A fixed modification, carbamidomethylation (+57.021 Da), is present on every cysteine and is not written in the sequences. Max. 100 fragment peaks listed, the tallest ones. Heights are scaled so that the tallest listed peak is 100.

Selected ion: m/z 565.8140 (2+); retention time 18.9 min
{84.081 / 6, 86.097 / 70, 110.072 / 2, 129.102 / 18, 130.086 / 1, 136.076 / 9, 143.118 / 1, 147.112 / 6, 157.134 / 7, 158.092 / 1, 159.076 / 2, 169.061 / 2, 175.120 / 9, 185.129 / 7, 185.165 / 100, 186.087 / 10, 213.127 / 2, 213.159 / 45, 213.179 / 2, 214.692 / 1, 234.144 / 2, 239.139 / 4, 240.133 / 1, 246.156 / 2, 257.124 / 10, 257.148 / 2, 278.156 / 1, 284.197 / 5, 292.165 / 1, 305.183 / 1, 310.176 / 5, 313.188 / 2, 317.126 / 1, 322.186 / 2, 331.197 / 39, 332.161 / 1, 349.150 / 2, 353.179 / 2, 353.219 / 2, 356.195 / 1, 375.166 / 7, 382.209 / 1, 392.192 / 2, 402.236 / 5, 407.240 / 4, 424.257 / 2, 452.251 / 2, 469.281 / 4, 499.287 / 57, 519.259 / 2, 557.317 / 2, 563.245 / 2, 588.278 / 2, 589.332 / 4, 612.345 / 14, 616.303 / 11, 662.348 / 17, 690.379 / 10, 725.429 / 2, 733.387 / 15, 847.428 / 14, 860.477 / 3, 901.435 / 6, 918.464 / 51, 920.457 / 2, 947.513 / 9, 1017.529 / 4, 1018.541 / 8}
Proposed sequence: LVANAYPAPSK - firm, 99%
Modifications: none; Error: +0.3 ppm; Intensity explained: 78%; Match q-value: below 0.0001; Protein match: Tyrosine--tRNA ligase (NEZAVI_LOCUS1109, A0A9P0GVV7); Taxon: Nezara viridula; Precursor neutral mass: 1129.613 Da
Identified fragments: 147.112 -> y1, 234.144 -> y2, 331.197 -> y3, 402.236 -> y4, 499.287 -> y5, 662.348 -> y6, 733.387 -> y7, 847.428 -> y8, 918.464 -> y9, 1017.529 -> y10, 213.159 -> b2, 284.197 -> b3, 469.281 -> b5, 129.102 -> y1-H2O, 130.086 -> y1-NH3, 313.188 -> y3-H2O, 901.435 -> y9-NH3, 452.251 -> b5-NH3, 185.165 -> a2, 158.092 -> int. AN-CO, 186.087 -> int. AN, 257.124 -> int. ANA, 332.161 -> int. AYP, 349.150 -> int. NAY, 353.179 -> int. PAPS, 84.081 -> K-NH3 immonium, 86.097 -> L/I immonium, 136.076 -> Y immonium

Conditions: Sampled organism(s): Nezara viridula. Conditions of this sample: material: salivary glands; sex and stage: mature female; extract: soluble protein extract, trypsin digest. Proteins were proteolysed with trypsin. The data come from Q Exactive Plus.